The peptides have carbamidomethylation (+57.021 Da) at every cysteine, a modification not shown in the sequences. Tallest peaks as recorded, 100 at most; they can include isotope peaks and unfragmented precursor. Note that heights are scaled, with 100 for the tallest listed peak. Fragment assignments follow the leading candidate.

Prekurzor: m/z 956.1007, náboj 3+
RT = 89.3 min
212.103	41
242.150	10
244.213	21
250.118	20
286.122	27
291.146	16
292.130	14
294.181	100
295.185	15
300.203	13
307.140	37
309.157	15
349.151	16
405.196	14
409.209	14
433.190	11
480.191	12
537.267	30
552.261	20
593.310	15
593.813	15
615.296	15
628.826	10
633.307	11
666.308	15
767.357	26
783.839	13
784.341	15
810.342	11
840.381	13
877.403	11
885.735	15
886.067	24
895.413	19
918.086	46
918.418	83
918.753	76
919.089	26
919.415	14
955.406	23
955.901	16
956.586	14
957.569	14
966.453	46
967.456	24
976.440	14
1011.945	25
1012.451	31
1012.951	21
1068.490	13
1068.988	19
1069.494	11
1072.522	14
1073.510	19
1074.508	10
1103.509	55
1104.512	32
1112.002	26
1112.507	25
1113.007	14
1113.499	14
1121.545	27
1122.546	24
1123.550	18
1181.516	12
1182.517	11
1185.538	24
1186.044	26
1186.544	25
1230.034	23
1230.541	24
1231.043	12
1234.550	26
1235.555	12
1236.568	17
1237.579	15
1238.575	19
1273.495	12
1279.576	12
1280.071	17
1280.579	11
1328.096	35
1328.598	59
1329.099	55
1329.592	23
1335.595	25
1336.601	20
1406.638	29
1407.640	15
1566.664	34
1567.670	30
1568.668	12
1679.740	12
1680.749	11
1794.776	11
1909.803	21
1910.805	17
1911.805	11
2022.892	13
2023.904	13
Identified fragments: 294.181 -> y2 | 409.209 -> y3 | 537.267 -> y5 | 666.308 -> y6 | 767.357 -> y7 | 895.413 -> y8 | 966.453 -> y9 | 1103.509 -> y10 | 552.261 -> y10^2 | 1234.550 -> y11 | 1335.595 -> y12 | 1406.638 -> y13 | 1566.664 -> y14 | 783.839 -> y14^2 | 1679.740 -> y15 | 840.381 -> y15^2 | 1794.776 -> y16 | 1909.803 -> y17 | 2022.892 -> y18 | 1011.945 -> y18^2 | 1068.490 -> y19^2 | 1112.002 -> y20^2 | 1185.538 -> y21^2 | 1279.576 -> y23^2 | 1328.096 -> y24^2 | 885.735 -> y24^3 | 918.086 -> y25^3 | 212.103 -> b2 | 309.157 -> b3 | 1072.522 -> b10 | 877.403 -> y8-18 | 291.146 -> b3-18 | 292.130 -> b3-17 | 349.151 -> b4-17 | 480.191 -> b5-17 | 286.122 -> int PGM | 433.190 -> int PGMF | 633.307 -> int PGMFSL | 295.185 -> y2 M+1 | 784.341 -> y14^2 M+1 | 886.067 -> y24^3 M+1 | 918.418 -> y25^3 M+1 | 918.753 -> y25^3 M+2 | 919.089 -> y25^3 M+3 | 967.456 -> y9 M+1 | 1012.451 -> y18^2 M+1 | 1012.951 -> y18^2 M+2 | 1068.988 -> y19^2 M+1 | 1069.494 -> y19^2 M+2 | 1104.512 -> y10 M+1 | 1112.507 -> y20^2 M+1 | 1113.007 -> y20^2 M+2 | 1113.499 -> y20^2 M+3 | 1186.044 -> y21^2 M+1 | 1186.544 -> y21^2 M+2 | 1235.555 -> y11 M+1 | 1236.568 -> y11 M+2 | 1237.579 -> y11 M+3 | 1280.071 -> y23^2 M+1 | 1280.579 -> y23^2 M+2 | 1328.598 -> y24^2 M+1 | 1329.099 -> y24^2 M+2 | 1329.592 -> y24^2 M+3 | 1336.601 -> y12 M+1 | 1407.640 -> y13 M+1 | 1567.670 -> y14 M+1 | 1568.668 -> y14 M+2 | 1680.749 -> y15 M+1 | 1910.805 -> y17 M+1 | 1911.805 -> y17 M+2 | 2023.904 -> y18 M+1
What it could be:
* NPPGMFSLLDDICATMHAQTEGADFK (prob. 99%)
Modified residues: only the fixed ones | Chemical formula: C123H188N32O41S3 | Monoisotopic mass: 2865.2772 Da | Precursor mass error: +1.1 ppm | Explained intensity: 78% | Bonds covered: 22 of 25 | Protein: Unconventional myosin IB (EHI_110810, C4LUC7)

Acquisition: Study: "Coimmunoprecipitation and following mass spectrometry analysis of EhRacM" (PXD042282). The sample is from Entamoeba histolytica HM-1:IMSS. The sample: strain: HM-1:IMSS; material: trophozoites; genotype: empty vector (pEhEx-HA mock); treatment: DSP crosslinking; medium: BIS medium; extract: anti-HA co-immunoprecipitation eluate. Digestion protease: trypsin. Instrument for these spectra: Orbitrap Fusion Lumos.